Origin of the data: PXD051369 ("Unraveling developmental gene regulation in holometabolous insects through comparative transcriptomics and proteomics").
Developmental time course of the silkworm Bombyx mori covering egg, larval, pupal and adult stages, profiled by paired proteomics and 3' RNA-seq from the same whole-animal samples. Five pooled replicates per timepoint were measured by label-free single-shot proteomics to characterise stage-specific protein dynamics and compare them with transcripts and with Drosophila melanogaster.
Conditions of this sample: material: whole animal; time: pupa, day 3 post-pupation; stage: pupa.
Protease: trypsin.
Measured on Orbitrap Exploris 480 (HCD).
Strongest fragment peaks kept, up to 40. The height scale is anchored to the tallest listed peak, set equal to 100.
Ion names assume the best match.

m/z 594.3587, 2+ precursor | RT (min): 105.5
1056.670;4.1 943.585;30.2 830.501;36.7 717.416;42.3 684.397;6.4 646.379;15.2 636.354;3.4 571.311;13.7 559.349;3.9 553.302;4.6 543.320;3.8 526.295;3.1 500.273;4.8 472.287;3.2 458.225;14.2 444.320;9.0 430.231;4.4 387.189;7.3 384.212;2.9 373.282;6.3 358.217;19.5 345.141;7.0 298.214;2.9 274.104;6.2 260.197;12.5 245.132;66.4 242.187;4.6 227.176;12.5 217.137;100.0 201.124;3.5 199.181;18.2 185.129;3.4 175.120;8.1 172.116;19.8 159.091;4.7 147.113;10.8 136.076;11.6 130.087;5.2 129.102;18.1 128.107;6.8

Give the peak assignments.
147.11 = y1 +K | 260.20 = y2 +L | 373.28 = y3 +L | 444.32 = y4 +A | 559.35 = y5 +D | 646.38 = y6 +S | 717.42 = y7 +A | 830.50 = y8 +L | 943.59 = y9 +L | 1056.67 = y10 +L | 245.13 = b2 +ML | 358.22 = b3 +L | 129.10 = y1-H2O | 130.09 = y1-NH3 | 242.19 = y2-H2O | 217.14 = a2 | 185.13 = int. LA | 199.18 = int. LL-CO | 227.18 = int. LL | 274.10 = int. ASD | 298.21 = int. LLA | 345.14 = int. ASDA | 387.19 = int. LASD

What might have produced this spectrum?
MLLLASDALLK (0.99)

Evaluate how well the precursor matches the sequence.
The computed m/z is 594.3570; the error is therefore +2.8 ppm.